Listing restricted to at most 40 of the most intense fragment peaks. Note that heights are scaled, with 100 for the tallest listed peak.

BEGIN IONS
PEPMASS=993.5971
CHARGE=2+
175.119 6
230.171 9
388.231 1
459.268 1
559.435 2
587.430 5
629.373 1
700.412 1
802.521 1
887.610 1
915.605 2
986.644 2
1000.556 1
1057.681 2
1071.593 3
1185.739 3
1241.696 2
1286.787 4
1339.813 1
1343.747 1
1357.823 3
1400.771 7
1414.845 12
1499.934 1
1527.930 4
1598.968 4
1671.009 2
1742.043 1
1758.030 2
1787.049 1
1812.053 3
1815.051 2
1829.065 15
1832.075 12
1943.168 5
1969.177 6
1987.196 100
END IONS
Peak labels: 175.119 y1+ +R, 388.231 y4+ +AAA, 459.268 y5+ +A, 629.373 y7+ +GI, 700.412 y8+ +A, 1000.556 y11+ +AQT, 1071.593 y12+ +A, 1241.696 y14+ +GI, 587.430 b1+ +(+229.16)-K(+229.16), 802.521 b4+ +GTG, 915.605 b5+ +I, 986.644 b6+ +A, 1057.681 b7+ +A, 1185.739 b8+ +Q, 1286.787 b9+ +T, 1357.823 b10+ +A, 1414.845 b11+ +G, 1527.930 b12+ +I, 1598.968 b13+ +A, 1339.813 b10-H2O+, 559.435 a1+, 887.610 a5+, 1499.934 a12+, 230.171 tag ion
Proposed peptide: (+229.16)-K(+229.16)GTGIAAQTAGIAAAAR (99%)
Formula: C80[13C]8H154N24[15N]2O25
Precursor mass error: +0.5 ppm
Bond coverage: 13 of 16
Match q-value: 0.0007
Protein's organism: Homo sapiens
Residues whose order the peaks leave open: G2-T3

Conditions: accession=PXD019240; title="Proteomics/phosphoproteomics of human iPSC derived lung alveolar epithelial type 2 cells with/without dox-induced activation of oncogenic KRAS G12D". The sample material stems from Homo sapiens. Sample conditions: strain: iPSC line with NKX2-1 GFP and SFTPC tdTomato reporters; material: iPSC-derived alveolar epithelial type 2 cells; genotype: doxycycline-inducible KRAS G12D in AAVS1; extract: whole proteome; tmt mix: doxycycline vs vehicle. Enzyme used for proteolysis: trypsin. Data acquired on Q Exactive HF-X. The software merged each recognised isotope cluster into one peak at charge 1.